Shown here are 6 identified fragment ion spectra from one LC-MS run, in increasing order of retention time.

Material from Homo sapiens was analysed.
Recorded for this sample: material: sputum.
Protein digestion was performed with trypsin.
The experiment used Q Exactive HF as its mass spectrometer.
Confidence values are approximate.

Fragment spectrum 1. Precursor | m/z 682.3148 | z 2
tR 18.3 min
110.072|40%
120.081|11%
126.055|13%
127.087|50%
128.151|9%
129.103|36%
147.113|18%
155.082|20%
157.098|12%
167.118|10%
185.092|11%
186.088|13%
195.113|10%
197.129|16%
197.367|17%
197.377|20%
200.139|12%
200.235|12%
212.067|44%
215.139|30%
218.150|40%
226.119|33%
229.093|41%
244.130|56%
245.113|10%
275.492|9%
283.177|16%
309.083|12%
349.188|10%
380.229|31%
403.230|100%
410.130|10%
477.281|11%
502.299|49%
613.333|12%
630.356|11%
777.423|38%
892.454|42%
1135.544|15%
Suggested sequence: NNNEDFQVGQAK
Conf.: 0.99
Calculated monoisotopic mass: 1362.6164 Da
Backbone bonds with an ion: 8 of 11
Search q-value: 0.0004
Protein's organism: Homo sapiens
Order taken from the database: N3-E4, G9-Q10
Ion assignments:
120.081	F immonium
129.103	y1-H2O
147.113	y1
157.098	internal VG
186.088	internal GQ
200.139	y2-H2O
212.067	b2-NH3
218.150	y2
229.093	b2
403.230	y4
502.299	y5
613.333	y6-NH3
630.356	y6
777.423	y7
892.454	y8
1135.544	y10

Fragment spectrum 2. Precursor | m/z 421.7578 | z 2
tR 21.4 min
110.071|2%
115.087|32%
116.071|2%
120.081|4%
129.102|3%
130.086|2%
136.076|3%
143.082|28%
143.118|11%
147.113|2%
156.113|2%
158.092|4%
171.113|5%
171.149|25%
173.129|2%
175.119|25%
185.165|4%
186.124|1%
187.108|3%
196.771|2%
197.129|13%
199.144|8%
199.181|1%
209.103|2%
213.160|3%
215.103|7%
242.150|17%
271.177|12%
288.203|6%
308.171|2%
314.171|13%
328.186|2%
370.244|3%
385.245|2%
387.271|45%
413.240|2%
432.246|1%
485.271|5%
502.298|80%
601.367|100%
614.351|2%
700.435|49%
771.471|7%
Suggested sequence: AAVVDVIR
Conf.: 0.99
Calculated monoisotopic mass: 841.5022 Da
Backbone bonds with an ion: 7 of 7
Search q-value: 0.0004
Protein's organism: Homo sapiens
Order taken from the database: none
Ion assignments:
115.087	a2
143.082	b2
143.118	internal AV-CO
158.092	y1-NH3
171.113	internal AV
171.149	internal VV-CO
175.119	y1
185.165	internal VI-CO
187.108	internal VD-CO
199.144	internal VV
213.160	internal VI
215.103	internal VD
242.150	b3
271.177	y2-NH3
288.203	y2
314.171	internal VVD
328.186	internal DVI
370.244	y3-NH3
387.271	y3
413.240	internal VVDV
485.271	y4-NH3
502.298	y4
601.367	y5
700.435	y6
771.471	y7

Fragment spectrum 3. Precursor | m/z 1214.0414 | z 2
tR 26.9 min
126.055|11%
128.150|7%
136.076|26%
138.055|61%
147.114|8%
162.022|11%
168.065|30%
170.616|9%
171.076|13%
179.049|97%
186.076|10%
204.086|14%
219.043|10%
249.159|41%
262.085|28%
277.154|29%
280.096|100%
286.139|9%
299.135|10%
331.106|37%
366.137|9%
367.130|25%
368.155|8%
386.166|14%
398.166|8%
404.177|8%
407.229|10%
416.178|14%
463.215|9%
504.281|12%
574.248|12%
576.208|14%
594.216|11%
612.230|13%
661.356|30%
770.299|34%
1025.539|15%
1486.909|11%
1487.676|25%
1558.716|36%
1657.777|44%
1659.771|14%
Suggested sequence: IYVDAVINHMC[+57.0215]GNAVSAGTSSTC[+57.0215]
Conf.: 0.90
Calculated monoisotopic mass: 2426.0665 Da
Backbone bonds with an ion: 10 of 22
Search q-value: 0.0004
Order taken from the database: I1-Y2, V3-V6, I7-H9, M10-N13, S16-A17, G18-S20
Ion assignments:
136.076	Y immonium
179.049	y1
249.159	a2
262.085	y2-H2O
277.154	b2
280.096	y2
286.139	internal VDA
367.130	y3
594.216	y6-H2O
612.230	y6
661.356	b6
770.299	y8
1025.539	b9
1487.676	b13
1558.716	b14
1657.777	b15

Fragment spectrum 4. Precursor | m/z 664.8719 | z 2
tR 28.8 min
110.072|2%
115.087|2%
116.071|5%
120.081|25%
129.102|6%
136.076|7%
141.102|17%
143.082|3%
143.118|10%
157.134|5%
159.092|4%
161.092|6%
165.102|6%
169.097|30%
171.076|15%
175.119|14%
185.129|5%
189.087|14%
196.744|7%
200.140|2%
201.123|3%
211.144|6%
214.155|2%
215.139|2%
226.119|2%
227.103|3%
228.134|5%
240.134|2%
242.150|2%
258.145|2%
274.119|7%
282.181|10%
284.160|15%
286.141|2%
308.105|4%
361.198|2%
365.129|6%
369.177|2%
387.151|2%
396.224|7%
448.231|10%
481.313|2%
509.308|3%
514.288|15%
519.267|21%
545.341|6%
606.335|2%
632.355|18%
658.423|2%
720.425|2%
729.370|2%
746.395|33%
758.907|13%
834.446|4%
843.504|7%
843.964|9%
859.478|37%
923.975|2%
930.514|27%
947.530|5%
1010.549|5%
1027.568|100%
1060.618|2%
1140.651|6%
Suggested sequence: STLPALNLASWR
Conf.: 0.99
Calculated monoisotopic mass: 1327.7248 Da
Backbone bonds with an ion: 10 of 11
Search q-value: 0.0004
Protein's organism: Homo sapiens
Order taken from the database: S1-T2
Ion assignments:
141.102	internal PA-CO
157.134	internal AL-CO
159.092	W immonium
161.092	a2
169.097	internal PA
171.076	b2-H2O
175.119	y1
185.129	internal AL
189.087	b2
200.140	internal LN-CO
211.144	internal LP
215.139	internal TL
228.134	internal LN
274.119	internal SW
282.181	internal LPA
284.160	b3-H2O
361.198	y2
396.224	internal PALN
448.231	y3
509.308	internal PALNL
514.288	y9++
519.267	y4
632.355	y5
729.370	y6-NH3
746.395	y6
859.478	y7
930.514	y8
1010.549	y9-NH3
1027.568	y9
1140.651	y10

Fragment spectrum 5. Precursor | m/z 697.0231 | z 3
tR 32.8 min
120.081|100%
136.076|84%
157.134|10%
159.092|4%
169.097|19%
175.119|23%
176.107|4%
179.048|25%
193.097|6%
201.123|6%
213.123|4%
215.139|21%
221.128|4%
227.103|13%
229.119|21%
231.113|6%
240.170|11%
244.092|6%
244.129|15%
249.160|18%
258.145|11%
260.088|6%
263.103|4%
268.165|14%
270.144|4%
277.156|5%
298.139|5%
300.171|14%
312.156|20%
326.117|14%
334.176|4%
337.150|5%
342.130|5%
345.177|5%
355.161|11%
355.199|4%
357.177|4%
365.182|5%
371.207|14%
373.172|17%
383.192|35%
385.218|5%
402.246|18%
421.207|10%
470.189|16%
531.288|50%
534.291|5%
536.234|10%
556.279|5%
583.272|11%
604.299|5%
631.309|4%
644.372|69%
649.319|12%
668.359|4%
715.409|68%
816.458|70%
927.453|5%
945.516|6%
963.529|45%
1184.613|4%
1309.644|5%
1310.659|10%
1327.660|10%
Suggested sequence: IDSGLYLGSGYFTAIQ[+0.9840]NLR
Conf.: 0.99
Calculated monoisotopic mass: 2088.0528 Da
Backbone bonds with an ion: 11 of 18
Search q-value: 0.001
Protein's organism: Homo sapiens
Order taken from the database: I1-D2, S3-G4, L5-Y6, G8-Y11, N17-L18
Ion assignments:
120.081	F immonium
136.076	Y immonium
175.119	y1
201.123	a2
229.119	b2
244.092	internal Q[+0.9840]N
249.160	internal LY-CO
258.145	internal SGL
260.088	internal DSG
277.156	internal LY
298.139	b3-H2O
334.176	internal GLY
345.177	a4
355.161	b4-H2O
357.177	internal IQ[+0.9840]N
373.172	b4
385.218	y3-NH3
402.246	y3
421.207	internal SGLY
531.288	y4
631.309	b6-H2O
644.372	y5
649.319	b6
715.409	y6
816.458	y7
945.516	y8-H2O
963.529	y8
1309.644	y12-H2O
1327.660	y12

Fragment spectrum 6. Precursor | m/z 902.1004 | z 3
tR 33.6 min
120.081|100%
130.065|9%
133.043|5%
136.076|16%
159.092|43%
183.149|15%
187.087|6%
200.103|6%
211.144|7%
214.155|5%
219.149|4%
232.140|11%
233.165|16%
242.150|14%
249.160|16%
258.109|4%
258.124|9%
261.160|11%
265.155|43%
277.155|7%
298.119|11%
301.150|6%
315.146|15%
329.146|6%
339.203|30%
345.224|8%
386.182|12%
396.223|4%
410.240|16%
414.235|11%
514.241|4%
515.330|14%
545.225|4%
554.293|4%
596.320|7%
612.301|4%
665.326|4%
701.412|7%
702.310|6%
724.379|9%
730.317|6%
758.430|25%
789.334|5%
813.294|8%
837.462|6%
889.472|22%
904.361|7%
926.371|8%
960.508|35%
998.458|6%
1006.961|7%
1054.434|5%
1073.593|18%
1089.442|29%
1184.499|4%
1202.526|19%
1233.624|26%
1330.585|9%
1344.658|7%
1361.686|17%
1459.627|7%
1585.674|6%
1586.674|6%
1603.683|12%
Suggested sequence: YLC[+57.0215]GAHSDGQLQEGSPIQAWQLFV
Conf.: 0.90
Calculated monoisotopic mass: 2703.2751 Da
Backbone bonds with an ion: 10 of 23
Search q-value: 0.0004
Protein's organism: Homo sapiens
Order taken from the database: Y1-L2, C3-S7, G9-Q10, G14-S15, P16-A19, W20-L22, F23-V24
Ion assignments:
120.081	F immonium
133.043	C(cam) immonium
136.076	Y immonium
159.092	W immonium
183.149	internal PI-CO
200.103	internal QA
211.144	internal PI
214.155	internal QL-CO
233.165	internal LF-CO
242.150	internal QL
249.160	a2
258.109	internal QE
258.124	internal AW
261.160	internal LF
265.155	y2
277.155	b2
315.146	internal WQ
339.203	internal PIQ
386.182	internal QAW
410.240	internal PIQA
514.241	internal QAWQ
545.225	b10++
596.320	internal PIQAW
724.379	internal PIQAWQ
730.317	b13++
789.334	b7
904.361	b8
1006.961	b19++
1089.442	b10
1202.526	b11
1330.585	b12
1459.627	b13
1585.674	b15-H2O
1586.674	b15-H2O iso1
1603.683	b15